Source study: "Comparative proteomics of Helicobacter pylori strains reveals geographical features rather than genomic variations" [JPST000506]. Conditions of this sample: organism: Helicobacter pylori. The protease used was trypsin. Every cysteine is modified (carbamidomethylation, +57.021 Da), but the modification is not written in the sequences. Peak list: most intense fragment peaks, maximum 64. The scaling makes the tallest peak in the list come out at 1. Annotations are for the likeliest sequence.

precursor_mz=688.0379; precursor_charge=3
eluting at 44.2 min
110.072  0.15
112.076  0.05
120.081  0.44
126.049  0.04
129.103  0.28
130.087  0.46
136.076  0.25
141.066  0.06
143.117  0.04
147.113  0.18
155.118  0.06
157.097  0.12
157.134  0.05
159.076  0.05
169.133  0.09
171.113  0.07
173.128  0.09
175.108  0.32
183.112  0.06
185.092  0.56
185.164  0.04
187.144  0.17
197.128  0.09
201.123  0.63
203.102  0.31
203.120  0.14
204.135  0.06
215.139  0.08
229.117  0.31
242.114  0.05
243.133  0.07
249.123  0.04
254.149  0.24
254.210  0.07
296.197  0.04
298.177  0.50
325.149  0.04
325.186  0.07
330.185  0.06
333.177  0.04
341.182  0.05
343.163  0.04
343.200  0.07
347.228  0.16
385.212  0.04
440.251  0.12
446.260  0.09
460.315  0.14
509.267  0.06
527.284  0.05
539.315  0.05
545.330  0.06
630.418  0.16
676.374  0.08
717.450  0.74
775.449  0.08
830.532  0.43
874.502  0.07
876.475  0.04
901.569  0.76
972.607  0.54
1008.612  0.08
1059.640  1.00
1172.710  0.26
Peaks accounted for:
147.113 y(1)
204.135 y(2)
333.177 y(3)
446.260 y(4)
545.330 y(5)
676.374 y(6)
874.502 y(8)
229.117 b(2)
129.103 y(1)-H2O
130.087 y(1)-NH3
201.123 a(2)
242.114 SGP internal
254.149 GPV internal
296.197 PVV internal
330.185 VVM internal
341.182 VSGP internal
120.081 F immonium
Proposed sequence: DLIEFMVSGPVVVMVLEGK
Confidence: near certain
Other candidates: none found
Modified residues: none
Chemical formula: C94H156N20O27S2
Error: +1.4 ppm
Backbone bonds with an ion: 8 of 18
Protein's organism: Helicobacter pylori
Measured neutral mass: 2061.092 Da
Apparently also in the isolation window: TTLSAAISAVLSLK [z=2] - b(2) 203.102, y(3) 347.228, y(4) 460.315, y(6) 630.418, y(7) 717.450, y(8) 830.532, y(9) 901.569, y(10) 972.607, y(11) 1059.640